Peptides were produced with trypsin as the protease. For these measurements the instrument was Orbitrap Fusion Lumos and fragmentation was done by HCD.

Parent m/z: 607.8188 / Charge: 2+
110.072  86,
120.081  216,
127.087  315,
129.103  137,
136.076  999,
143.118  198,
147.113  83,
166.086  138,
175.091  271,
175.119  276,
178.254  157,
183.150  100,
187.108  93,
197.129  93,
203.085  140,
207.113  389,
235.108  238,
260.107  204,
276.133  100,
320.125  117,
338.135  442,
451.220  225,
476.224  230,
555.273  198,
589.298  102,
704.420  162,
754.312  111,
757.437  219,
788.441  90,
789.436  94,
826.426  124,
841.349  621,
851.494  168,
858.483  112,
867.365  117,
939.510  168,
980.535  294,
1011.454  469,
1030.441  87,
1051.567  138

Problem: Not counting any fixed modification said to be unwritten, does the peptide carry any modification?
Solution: No, none to report.

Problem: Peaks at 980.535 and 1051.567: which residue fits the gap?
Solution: Difference 71.032, in line with alanine (A) (residue mass 71.037).

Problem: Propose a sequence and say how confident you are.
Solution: YAEFTTEILK (99%)

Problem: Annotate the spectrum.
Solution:
120.081 → imm. F
129.103 → y(1)-H2O
136.076 → imm. Y
147.113 → y(1)
207.113 → a(2)
235.108 → b(2)
704.420 → y(6)
851.494 → y(7)
980.535 → y(8)
1051.567 → y(9)

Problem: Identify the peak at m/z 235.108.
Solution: The m/z 235.108 peak is b(2), meaning the first 2 residues (YA), charge 1+.

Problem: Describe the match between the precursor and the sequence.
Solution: The calculated value is m/z 607.8188, and the resulting error is 0.0 ppm.

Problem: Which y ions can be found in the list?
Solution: y1, y6, y7, y8 and y9.

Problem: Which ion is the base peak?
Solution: The signal at m/z 136.076 corresponds to imm. Y, namely the immonium ion of tyrosine.